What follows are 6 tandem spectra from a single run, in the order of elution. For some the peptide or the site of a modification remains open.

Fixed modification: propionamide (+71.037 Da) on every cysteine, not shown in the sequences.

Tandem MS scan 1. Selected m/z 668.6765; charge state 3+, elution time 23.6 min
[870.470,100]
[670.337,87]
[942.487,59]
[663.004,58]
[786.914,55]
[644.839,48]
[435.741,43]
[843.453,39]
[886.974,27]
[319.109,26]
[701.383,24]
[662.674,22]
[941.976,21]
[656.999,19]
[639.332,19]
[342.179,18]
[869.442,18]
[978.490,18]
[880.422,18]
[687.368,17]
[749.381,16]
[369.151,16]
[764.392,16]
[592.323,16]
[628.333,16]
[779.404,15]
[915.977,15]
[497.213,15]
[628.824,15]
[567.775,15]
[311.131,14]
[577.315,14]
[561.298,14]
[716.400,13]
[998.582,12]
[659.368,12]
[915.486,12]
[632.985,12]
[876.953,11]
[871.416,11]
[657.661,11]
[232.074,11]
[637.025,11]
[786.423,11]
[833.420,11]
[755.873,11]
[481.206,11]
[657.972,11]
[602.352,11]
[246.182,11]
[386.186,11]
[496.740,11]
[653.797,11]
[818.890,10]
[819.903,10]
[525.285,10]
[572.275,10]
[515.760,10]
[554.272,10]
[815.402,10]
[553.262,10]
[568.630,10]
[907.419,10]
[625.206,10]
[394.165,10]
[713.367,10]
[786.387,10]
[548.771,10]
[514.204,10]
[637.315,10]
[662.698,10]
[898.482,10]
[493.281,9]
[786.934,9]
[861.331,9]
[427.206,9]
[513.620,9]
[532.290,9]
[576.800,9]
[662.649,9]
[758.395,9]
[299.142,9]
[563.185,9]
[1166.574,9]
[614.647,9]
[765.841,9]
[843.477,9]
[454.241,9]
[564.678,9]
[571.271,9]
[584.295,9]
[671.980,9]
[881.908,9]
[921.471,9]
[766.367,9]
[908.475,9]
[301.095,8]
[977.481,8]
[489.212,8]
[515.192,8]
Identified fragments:
246.182	y2 +VK
602.352	y5 +QVE
659.368	y6 +G
716.400	y7 +G
870.470	y9 +PG
435.741	y9^2
998.582	y10 +K
644.839	y12^2 +HH[Oxidation]
701.383	y13^2 +I
758.395	y14^2 +N
786.914	y15^2 +G
843.453	y16^2 +L
886.974	y17^2 +S
915.486	y18^2 +G
232.074	b2 +CG
319.109	b3 +S
489.212	b5 +LG
427.206	b8^2 +NIH
567.775	b10^2 +H[Oxidation]K
815.402	b16^2
301.095	b3-H2O
871.416	b17-NH3^2
662.674	precursor-H2O^3
663.004	precursor-NH3^3
342.179	GGQV internal
Hits:
- CGSLGNIHH[Oxidation]KPGGGQVEVK	40%
- CGSLGNIH[Oxidation]HKPGGGQVEVK	30%
- anything else	30%

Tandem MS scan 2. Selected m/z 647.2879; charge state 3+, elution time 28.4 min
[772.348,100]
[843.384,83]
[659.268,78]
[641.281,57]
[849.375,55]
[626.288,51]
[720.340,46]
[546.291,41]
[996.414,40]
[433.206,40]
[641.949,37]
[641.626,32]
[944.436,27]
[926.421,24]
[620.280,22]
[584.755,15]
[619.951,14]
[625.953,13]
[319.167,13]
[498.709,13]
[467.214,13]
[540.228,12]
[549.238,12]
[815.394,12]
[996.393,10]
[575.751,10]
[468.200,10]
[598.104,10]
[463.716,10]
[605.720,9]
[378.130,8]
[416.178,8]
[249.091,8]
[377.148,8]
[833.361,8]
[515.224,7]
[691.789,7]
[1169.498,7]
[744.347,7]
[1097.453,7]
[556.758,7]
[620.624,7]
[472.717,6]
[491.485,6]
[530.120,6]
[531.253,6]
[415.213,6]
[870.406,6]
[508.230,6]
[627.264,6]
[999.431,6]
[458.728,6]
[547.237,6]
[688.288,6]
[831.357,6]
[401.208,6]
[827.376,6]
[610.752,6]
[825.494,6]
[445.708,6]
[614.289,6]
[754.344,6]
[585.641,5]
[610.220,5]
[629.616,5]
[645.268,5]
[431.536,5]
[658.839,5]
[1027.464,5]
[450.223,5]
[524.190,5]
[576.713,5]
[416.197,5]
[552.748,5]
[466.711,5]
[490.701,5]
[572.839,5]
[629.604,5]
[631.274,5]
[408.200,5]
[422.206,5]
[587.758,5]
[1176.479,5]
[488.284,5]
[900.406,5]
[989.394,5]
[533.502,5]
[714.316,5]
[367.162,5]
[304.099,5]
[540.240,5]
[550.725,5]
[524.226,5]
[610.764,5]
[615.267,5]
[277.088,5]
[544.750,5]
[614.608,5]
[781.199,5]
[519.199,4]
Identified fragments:
319.167	y3 +N[Deamidated]GK
433.206	y4 +N
546.291	y5 +I
720.340	y6 +C
849.375	y7 +E
996.414	y8 +M[Oxidation]
498.709	y8^2
1097.453	y9 +T
549.238	y9^2
584.755	y10^2 +A
659.268	b5
772.348	b6 +I
843.384	b7 +A
944.436	b8 +T
472.717	b8^2
610.764	b10^2 +M[Oxidation]E
416.178	y4-NH3
831.357	y7-H2O
466.711	y8-CH4SO^2
540.228	y9-H2O^2
575.751	y10-H2O^2
754.344	b6-H2O
926.421	b8-H2O
463.716	b8-H2O^2
631.274	a5
815.394	a7
625.953	precursor-CH4SO^3
641.281	precursor-H2O^3
249.091	TM[Oxidation] internal
277.088	M[Oxidation]E internal
304.099	EC internal
Hits:
- EREDEIATM[Oxidation]ECINN[Deamidated]GK	95%

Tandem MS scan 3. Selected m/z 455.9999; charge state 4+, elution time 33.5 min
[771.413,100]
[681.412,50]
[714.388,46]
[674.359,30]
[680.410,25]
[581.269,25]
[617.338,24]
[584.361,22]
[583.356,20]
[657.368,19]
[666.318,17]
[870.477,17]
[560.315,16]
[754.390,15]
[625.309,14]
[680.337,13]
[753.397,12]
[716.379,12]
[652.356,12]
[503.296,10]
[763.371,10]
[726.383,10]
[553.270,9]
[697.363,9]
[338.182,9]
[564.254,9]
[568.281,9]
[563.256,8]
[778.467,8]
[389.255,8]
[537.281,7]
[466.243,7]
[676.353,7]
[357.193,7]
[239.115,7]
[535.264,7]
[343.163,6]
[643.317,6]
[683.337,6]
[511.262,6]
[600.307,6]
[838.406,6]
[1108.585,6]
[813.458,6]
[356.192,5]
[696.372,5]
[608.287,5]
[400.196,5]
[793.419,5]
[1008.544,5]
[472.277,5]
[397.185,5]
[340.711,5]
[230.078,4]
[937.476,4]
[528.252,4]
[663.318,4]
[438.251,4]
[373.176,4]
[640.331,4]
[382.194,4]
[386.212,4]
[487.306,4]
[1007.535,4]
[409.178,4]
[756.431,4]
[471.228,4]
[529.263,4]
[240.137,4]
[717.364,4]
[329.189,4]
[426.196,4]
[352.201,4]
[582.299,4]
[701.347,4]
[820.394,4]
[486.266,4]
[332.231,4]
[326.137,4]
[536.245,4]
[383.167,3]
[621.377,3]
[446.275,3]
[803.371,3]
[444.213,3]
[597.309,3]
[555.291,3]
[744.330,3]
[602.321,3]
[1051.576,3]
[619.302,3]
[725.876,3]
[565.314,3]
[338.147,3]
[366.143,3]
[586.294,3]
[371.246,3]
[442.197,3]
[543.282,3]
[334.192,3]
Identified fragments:
389.255	y2 +K[GG]K
503.296	y3 +N
560.315	y4 +G
617.338	y5 +G
674.359	y6 +G
771.413	y7 +P
386.212	y7^2
870.477	y8 +V
1007.535	y9 +H
1108.585	y10 +T
725.876	y13^2 +DNI
600.307	b6
486.266	y3-NH3
543.282	y4-NH3
754.390	y7-NH3
717.364	y13-NH3^2
240.137	b3-H2O
582.299	b6-H2O
565.314	b11-H2O^2
338.182	THV internal
343.163	LDN internal
352.201	ITH internal
383.167	PGGGN internal
444.213	DNIT internal
466.243	NITH internal
625.309	PGGGNK[GG] internal
1008.544	y9 iso1
Hits:
- IGSLDNITHVPGGGNK[GG]K	90%

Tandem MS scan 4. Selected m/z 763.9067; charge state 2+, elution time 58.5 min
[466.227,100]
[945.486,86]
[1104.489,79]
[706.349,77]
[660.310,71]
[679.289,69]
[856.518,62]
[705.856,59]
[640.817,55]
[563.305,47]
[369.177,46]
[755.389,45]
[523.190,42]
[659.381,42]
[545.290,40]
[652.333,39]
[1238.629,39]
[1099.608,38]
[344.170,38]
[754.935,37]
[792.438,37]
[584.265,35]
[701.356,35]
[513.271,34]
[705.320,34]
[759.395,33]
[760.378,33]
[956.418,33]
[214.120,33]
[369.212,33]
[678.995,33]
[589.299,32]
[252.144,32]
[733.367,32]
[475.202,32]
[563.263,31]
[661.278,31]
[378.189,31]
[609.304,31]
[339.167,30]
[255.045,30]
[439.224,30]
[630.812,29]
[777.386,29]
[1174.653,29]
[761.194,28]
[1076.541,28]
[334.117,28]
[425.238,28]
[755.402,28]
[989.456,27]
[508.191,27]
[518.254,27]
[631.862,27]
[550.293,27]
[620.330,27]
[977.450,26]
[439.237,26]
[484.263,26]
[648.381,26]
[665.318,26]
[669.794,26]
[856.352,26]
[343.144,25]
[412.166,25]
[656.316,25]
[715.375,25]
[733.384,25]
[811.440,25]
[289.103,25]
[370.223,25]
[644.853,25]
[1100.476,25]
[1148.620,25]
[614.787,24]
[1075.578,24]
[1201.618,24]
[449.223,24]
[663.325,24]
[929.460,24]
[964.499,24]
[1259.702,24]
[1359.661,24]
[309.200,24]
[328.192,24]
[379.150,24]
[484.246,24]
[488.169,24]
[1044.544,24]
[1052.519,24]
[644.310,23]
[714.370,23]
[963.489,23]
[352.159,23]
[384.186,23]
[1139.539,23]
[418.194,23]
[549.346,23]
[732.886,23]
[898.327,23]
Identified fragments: nothing assigned
Hits: none found

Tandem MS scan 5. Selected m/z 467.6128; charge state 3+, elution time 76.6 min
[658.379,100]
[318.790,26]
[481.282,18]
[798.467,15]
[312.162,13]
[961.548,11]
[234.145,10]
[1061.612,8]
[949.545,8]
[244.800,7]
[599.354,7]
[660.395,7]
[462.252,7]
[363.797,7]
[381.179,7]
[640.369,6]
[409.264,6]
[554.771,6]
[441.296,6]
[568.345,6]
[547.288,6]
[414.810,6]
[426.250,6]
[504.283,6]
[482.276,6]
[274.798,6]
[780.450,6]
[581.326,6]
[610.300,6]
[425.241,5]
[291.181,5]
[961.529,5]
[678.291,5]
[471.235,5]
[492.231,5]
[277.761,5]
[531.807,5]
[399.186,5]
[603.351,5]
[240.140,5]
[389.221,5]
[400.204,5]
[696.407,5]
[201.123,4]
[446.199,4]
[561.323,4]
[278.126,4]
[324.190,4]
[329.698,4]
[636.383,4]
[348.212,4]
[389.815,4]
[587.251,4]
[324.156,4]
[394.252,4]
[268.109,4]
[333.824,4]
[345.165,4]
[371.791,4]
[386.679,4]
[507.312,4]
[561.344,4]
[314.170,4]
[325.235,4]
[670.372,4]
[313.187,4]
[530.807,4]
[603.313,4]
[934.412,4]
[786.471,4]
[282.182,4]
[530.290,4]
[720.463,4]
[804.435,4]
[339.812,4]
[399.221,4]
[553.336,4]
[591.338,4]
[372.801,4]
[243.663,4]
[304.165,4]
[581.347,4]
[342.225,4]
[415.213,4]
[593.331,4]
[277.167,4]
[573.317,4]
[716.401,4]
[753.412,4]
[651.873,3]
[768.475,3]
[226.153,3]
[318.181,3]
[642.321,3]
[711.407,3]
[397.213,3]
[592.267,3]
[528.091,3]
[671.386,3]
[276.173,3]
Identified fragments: nothing assigned
Hits: not identified

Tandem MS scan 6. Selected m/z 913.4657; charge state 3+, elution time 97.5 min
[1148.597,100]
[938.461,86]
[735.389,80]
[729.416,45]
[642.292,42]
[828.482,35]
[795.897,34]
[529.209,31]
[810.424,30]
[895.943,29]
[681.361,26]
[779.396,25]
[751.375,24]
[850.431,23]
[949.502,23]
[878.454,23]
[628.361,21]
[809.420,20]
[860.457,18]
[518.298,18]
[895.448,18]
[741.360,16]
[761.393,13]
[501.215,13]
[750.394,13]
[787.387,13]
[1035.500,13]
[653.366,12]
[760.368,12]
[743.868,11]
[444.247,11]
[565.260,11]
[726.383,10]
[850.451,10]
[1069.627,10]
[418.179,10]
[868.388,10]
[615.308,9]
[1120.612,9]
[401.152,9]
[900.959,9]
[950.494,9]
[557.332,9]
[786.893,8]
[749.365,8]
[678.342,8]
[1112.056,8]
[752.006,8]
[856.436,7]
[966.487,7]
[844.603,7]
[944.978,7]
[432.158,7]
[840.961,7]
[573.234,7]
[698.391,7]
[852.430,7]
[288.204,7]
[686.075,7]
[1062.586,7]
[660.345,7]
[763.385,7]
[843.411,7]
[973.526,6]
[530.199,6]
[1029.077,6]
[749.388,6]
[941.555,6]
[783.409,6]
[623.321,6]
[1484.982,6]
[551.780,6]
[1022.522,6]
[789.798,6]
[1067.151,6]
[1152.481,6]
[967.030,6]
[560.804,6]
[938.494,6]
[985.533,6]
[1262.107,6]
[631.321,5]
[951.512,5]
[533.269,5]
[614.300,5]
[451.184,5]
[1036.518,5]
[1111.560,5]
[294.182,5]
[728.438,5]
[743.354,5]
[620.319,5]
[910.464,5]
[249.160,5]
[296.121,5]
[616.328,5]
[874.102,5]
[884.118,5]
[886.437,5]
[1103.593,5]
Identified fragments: nothing assigned
Hits: unidentified

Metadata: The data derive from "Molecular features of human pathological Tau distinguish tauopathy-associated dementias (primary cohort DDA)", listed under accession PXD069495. organism=Homo sapiens. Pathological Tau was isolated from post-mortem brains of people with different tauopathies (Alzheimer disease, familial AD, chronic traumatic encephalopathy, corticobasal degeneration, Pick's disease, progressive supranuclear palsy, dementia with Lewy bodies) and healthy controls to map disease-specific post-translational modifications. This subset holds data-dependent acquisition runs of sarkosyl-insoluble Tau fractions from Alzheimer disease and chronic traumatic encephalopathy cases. Protease used: trypsin. Acquired on timsTOF Pro.